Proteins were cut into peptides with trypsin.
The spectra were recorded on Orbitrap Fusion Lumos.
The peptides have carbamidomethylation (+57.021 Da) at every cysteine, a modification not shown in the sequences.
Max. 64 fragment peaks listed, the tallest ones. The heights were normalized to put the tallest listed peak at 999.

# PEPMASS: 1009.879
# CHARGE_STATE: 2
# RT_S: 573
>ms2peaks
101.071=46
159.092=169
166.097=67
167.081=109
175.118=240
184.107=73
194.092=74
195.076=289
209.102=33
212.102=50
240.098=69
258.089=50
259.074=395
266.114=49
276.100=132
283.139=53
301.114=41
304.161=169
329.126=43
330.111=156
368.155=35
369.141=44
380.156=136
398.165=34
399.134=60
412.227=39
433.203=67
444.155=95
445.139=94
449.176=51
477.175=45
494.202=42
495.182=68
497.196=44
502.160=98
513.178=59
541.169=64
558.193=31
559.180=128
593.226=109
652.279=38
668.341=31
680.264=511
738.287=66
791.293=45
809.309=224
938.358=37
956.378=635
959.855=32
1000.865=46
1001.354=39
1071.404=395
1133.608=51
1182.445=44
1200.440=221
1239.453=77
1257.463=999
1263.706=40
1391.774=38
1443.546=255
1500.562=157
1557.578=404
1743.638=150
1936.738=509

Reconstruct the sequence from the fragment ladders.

Precursor: m/z 1009.879; charge: 2+; neutral mass: 2017.743 Da.

y ions read from the C-terminal end; the starting point is water plus a proton (19.018):
y1 175.118: +156.100 = R
y2 304.161: +129.043 = E
y3 433.203: +129.042 = E
y4 593.226: +160.023 = C(+57.02)
y5 680.264: +87.038 = S
y6 809.309: +129.045 = E
y7 956.378: +147.069 = F
y8 1071.404: +115.026 = D
y9 1200.440: +129.036 = E
y10 1257.463: +57.023 = G
y11 1443.546: +186.083 = W
y12 1500.562: +57.016 = G
y13 1557.578: +57.016 = G
y(n) 1743.638: +186.060 = a mass that would fit W, or A + D, or E + G
Spacing between the final y ion and MH+: 275.11 = a mass that would fit F + Q, or K + M(+15.99), or M(+15.99) + Q

Together the steps give (275.11 Da)(186.060 Da)GGWGEDFESCEER, with each open stretch written as its mass.

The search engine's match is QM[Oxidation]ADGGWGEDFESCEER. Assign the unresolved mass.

275.11 = QM[Oxidation] (calculated 275.094)
186.060 = AD (calculated 186.064)
The whole peptide comes to 2017.742 Da, against 2017.743 measured.

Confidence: very strong
Peak assignments: 175.12 y1, 304.16 y2, 433.20 y3, 593.23 y4, 680.26 y5, 809.31 y6, 956.38 y7, 1071.40 y8, 1200.44 y9, 1257.46 y10, 1443.55 y11, 1500.56 y12, 1557.58 y13, 1743.64 y15, 276.10 b2, 791.29 y6-H2O, 938.36 y7-H2O, 1239.45 y10-H2O, 212.10 b2-CH4SO, 258.09 b2-H2O, 259.07 b2-NH3, 283.14 b3-CH4SO, 329.13 b3-H2O, 330.11 b3-NH3, 398.17 b4-CH4SO, 444.16 b4-H2O, 445.14 b4-NH3, 502.16 b5-NH3, 558.19 b6-H2O, 559.18 b6-NH3, 101.07 a1, 1000.87 prec-H2O^2, 1001.35 prec-NH3^2, 301.11 internal-ADGG, 159.09 imm. W